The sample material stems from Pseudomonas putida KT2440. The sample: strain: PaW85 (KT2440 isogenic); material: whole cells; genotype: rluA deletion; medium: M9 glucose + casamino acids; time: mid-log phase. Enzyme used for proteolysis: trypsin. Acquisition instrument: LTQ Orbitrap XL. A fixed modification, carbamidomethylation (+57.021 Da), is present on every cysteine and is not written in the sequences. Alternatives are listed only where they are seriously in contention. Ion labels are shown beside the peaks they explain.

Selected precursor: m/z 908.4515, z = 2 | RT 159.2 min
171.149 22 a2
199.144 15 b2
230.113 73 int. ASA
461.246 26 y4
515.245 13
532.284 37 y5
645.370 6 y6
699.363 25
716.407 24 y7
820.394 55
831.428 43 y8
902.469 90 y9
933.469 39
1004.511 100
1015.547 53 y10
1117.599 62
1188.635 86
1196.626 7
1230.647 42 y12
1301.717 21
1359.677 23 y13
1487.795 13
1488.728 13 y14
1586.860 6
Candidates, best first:
1. VVEEESQLADALASAQR, 0.90
Formula: C75H126N22O30 | Monoisotopic mass: 1814.9010 Da | Mass error: -6.9 ppm | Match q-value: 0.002 | Protein match: Biotin carboxylase (mccA, Q88FM2) | Protein positions: 174-190 | Observed mass: 1814.888 Da